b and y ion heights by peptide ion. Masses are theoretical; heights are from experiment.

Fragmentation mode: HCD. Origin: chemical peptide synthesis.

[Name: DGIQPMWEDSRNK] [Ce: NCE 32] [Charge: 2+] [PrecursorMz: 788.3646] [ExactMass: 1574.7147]
peak_mz        INTENSITY [%]  label
147.113        2              y(1)
173.056        2              b(2)
261.156        1              y(2)
286.140        25             b(3)
414.198        3              b(4)
417.257        1              y(3)
467.723        3              y(7)^2
504.289        20             y(4)
511.251        2              b(5)
533.243        3              y(8)^2
581.769        20             y(9)^2
619.316        8              y(5)
730.851        2              y(12)^2
748.358        13             y(6)
934.438        18             y(7)
1065.478       10             y(8)
1162.531       100            y(9)
1290.590       6              y(10)

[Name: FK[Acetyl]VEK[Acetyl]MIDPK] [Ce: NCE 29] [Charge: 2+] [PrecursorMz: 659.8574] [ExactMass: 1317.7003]
peak_mz        INTENSITY [%]  label
147.113        5              y(1)
244.166        100            y(2)
318.181        83             b(2)
359.193        14             y(3)
417.250        21             b(3)
472.277        6              y(4)
546.292        6              b(4)
586.323        9              y(9)^2
603.317        10             y(5)
716.398        9              b(5)
773.423        13             y(6)
847.438        8              b(6)
902.465        40             y(7)
960.522        4              b(7)
1001.534       81             y(8)
1075.549       8              b(8)
1171.639       3              y(9)

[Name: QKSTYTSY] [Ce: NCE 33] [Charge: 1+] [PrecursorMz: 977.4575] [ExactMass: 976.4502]
peak_mz        INTENSITY [%]  label
182.081        18             y(1)
257.161        56             b(2)
269.113        31             y(2)
344.193        100            b(3)
370.161        58             y(3)
445.241        27             b(4)
608.304        40             b(5)
709.352        38             b(6)
796.384        44             b(7)
849.399        40             y(7)

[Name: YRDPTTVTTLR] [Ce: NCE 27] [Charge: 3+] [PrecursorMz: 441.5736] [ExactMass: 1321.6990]
peak_mz        INTENSITY [%]  label
175.119        8              y(1)
245.653        5              y(4)^2
288.203        6              y(2)
295.187        2              y(5)^2
317.153        2              b(5)^2
320.172        2              b(2)
367.677        1              b(6)^2
389.251        23             y(3)
435.199        19             b(3)
467.735        1              b(8)^2
490.298        100            y(4)
532.251        4              b(4)
589.367        27             y(5)
633.299        14             b(5)
690.414        16             y(6)
734.347        26             b(6)
833.415        5              b(7)

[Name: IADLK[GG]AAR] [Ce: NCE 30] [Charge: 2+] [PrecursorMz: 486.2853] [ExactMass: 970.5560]
peak_mz        INTENSITY [%]  label
175.119        8              y(1)
185.128        28             b(2)
246.156        7              y(2)
280.169        2              y(4)^2
300.155        25             b(3)
317.193        25             y(3)
336.711        8              y(5)^2
394.225        13             y(6)^2
413.239        2              b(4)
429.743        16             y(7)^2
559.331        38             y(4)
655.377        4              b(5)
672.415        25             y(5)
726.414        1              b(6)
787.442        100            y(6)
797.452        1              b(7)
858.479        72             y(7)

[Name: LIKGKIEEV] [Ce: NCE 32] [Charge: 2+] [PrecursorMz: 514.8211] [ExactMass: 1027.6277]
peak_mz        INTENSITY [%]  label
118.086        11             y(1)
227.175        13             b(2)
247.129        3              y(2)
401.737        30             y(7)^2
456.282        4              b(8)^2
458.279        13             y(8)^2
540.387        3              b(5)
617.350        3              y(5)
653.471        1              b(6)
674.372        32             y(6)
782.513        6              b(7)
802.467        100            y(7)
911.556        3              b(8)
915.551        8              y(8)

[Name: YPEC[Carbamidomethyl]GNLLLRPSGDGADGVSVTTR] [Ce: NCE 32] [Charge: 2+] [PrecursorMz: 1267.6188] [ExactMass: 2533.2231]
peak_mz        INTENSITY [%]  label
175.119        12             y(1)
719.405        100            y(7)
962.490        56             y(10)
964.513        4              y(19)^2
1073.039       16             y(21)^2
1137.561       12             y(22)^2
1216.614       4              b(10)
1318.623       16             y(14)
1572.748       40             b(14)
1815.833       32             b(17)

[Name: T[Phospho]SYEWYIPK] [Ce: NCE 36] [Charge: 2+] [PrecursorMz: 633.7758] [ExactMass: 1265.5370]
peak_mz        INTENSITY [%]  label
147.113        25             y(1)
244.166        100            y(2)
357.250        10             y(3)
520.313        5              y(4)
706.392        7              y(5)
835.435        13             y(6)
1085.530       4              y(8)

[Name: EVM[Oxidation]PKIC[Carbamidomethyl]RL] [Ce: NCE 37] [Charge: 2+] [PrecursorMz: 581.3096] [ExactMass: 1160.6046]
peak_mz        INTENSITY [%]  label
229.118        25             b(2)
345.210        7              y(5)^2
376.154        6              b(3)
393.736        23             y(6)^2
448.234        24             y(3)
467.254        7              y(7)^2
561.318        34             y(4)
689.413        18             y(5)
786.465        100            y(6)